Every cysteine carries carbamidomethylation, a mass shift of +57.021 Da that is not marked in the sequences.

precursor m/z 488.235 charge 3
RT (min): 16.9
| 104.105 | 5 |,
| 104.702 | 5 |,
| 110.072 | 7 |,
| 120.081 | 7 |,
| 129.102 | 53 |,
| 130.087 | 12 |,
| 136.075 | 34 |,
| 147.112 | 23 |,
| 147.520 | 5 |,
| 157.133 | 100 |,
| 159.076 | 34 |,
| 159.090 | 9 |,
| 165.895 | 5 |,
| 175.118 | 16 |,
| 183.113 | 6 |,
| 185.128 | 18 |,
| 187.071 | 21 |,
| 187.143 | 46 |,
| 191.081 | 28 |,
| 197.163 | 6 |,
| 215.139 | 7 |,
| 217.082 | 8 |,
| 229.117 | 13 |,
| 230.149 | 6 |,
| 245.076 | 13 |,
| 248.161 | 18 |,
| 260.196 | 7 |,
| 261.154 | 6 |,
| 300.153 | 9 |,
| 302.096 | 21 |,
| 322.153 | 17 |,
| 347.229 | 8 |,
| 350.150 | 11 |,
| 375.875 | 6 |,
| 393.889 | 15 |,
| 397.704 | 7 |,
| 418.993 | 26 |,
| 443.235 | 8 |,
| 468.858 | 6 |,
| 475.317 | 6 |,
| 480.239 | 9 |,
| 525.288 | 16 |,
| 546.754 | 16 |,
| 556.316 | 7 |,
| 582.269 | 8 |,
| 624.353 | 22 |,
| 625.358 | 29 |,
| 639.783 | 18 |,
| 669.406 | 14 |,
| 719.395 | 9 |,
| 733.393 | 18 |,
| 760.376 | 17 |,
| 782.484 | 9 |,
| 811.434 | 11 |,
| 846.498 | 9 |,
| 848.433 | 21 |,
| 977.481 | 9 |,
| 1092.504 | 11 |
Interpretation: ALDADEEEDKVTK - confident, 99%
Molecular formula: C60H99N15O27
Bond coverage: 10 of 12
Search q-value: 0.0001
From protein: Eukaryotic translation initiation factor 3 subunit D (ASPBRDRAFT_198517, A0A1L9UB42)
Protein's organism: Aspergillus brasiliensis
Ion assignments: {"129.10": "y1-H2O", "130.09": "y1-NH3", "147.11": "y1", "157.13": "a2", "185.13": "b2", "230.15": "y2-H2O", "248.16": "y2", "300.15": "b3", "302.10": "int DAD", "347.23": "y3", "475.32": "y4", "480.24": "y8-H2O++", "546.75": "y9++", "582.27": "y10++", "639.78": "y11++", "719.40": "y6", "848.43": "y7", "977.48": "y8", "1092.50": "y9"}

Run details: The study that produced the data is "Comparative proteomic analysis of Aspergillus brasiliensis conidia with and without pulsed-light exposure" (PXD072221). The sample was taken from Aspergillus brasiliensis CBS 101740. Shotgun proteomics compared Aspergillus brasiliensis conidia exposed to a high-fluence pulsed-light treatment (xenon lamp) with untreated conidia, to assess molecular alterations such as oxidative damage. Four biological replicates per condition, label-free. Sample conditions: strain: CBS 101740; material: conidia; treatment: pulsed light; dose: 1.24 J/cm2. Proteins were cut into peptides with trypsin. Mass spectrometer used: Q Exactive HF.